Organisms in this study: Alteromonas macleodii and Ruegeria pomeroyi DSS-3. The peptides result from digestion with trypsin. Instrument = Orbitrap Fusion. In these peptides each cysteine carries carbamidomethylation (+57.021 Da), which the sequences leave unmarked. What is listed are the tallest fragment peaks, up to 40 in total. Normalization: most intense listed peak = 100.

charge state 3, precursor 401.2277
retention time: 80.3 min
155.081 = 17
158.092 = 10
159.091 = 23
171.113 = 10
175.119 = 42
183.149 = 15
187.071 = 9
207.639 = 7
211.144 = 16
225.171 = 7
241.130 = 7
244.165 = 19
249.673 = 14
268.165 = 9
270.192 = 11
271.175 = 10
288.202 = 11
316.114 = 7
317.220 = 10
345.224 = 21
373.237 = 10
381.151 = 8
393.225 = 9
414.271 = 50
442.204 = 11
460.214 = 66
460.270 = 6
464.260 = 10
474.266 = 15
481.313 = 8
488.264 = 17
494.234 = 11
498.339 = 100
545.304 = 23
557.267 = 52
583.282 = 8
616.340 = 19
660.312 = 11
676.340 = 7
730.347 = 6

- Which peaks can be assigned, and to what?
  {"y1 +R": 175.119, "y2 +I": 288.202, "y4 +PL": 498.339, "y4²⁺": 249.673, "b4": 460.214, "b5 +P": 557.267, "y1-NH3": 158.092, "y2-H2O": 270.192, "y2-NH3": 271.175, "y4-NH3": 481.313, "b2-NH3": 241.130, "b4-H2O": 442.204, "internal-PL-CO": 183.149, "internal-PL": 211.144}

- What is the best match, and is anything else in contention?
  TRSDPFPLIR 99%

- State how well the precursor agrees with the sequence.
  m/z (calc) = 401.2278; error = -0.2 ppm.